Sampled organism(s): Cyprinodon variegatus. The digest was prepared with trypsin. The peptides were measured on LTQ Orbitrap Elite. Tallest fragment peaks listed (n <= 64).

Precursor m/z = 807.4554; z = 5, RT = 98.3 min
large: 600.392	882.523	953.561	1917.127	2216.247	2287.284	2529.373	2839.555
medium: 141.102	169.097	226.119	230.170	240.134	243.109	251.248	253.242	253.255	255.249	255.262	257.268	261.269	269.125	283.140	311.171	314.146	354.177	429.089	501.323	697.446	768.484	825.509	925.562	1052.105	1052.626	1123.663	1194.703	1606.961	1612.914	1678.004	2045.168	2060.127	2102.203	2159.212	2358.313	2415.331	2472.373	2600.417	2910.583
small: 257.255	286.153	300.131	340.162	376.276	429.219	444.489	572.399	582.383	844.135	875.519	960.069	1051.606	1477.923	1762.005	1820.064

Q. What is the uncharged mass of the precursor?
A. Multiplying (m/z − 1.00728) by 5 gives a neutral mass of 4032.241 Da.

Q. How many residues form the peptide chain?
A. 37 residues.

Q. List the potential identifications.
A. (tmt)-LASVPAGGAVAAPAAAGGGAAGGGGAPAAAEEK(tmt)K(tmt)EEK(tmt) [firm, 99%]

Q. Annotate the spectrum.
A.
mz,ion
1917.127,y11
2216.247,y16
953.561,b9
882.523,b8
600.392,b4
2287.284,y17
2839.555,y25
2529.373,y21
240.134,int. AAP
169.097,int. PA
2159.212,y15
1052.626,b10
2910.583,y26
825.509,b7
2045.168,y13
283.140,int. PAGG
2102.203,y14
230.170,intact tag
311.171,int. AAPA
1194.703,b12
1123.663,b11
2415.331,y19
1678.004,y8
501.323,b3
1052.105,y14²⁺ iso1
2600.417,y22
141.102,int. PA-CO
2358.313,y18
697.446,b5
925.562,a9
1606.961,y7
243.109,int. AGGG
2472.373,y20
226.119,int. PAG
768.484,b6
354.177,int. PAGGA
376.276,y1
572.399,a4
582.383,b4-H2O
1051.606,y14²⁺
1820.064,y10
1477.923,y6